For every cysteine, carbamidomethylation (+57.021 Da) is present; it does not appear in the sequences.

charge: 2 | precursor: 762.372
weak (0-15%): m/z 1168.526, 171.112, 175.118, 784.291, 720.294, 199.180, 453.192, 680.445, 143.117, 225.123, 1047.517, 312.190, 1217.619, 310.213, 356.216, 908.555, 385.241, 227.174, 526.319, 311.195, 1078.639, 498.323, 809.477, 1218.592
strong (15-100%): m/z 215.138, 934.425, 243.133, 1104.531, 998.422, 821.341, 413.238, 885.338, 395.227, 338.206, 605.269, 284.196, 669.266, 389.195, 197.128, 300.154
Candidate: EIIGILTDTDM(+15.99)MR (uncertain); or EIIGILTDTDMM(+15.99)R (uncertain)
The peaks do not settle the modification site.
Peak labels (best match): 143.117 = int IG-CO | 171.112 = int IG | 175.118 = y1 | 199.180 = int II-CO | 215.138 = a2 | 225.123 = b2-H2O | 227.174 = int II | 243.133 = b2 | 284.196 = int IIG | 338.206 = b3-H2O | 356.216 = b3 | 385.241 = a4 | 389.195 = y3-CH4SO | 395.227 = b4-H2O | 413.238 = b4 | 453.192 = y3 | 498.323 = a5 | 526.319 = b5 | 605.269 = y5-CH4SO | 669.266 = y5 | 720.294 = y6-CH4SO | 784.291 = y6 | 821.341 = y7-CH4SO | 885.338 = y7 | 934.425 = y8-CH4SO | 998.422 = y8 | 1104.531 = y10-CH4SO | 1168.526 = y10 | 1217.619 = y11-CH4SO | 1218.592 = b11

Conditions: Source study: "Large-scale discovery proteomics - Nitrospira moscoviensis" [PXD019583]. The origin of the sample is Nitrospira moscoviensis. The sample: run type: fraction series; strain: M-1; genome: NZ_CP011801.1; material: cells; medium: NOB mineral salts medium with nitrite; setting: membrane bioreactor, steady state; extract: soluble protein fraction, high pH reversed-phase fractionated; fraction: high pH fraction 5. Protein cleavage by trypsin. Acquired on Q Exactive.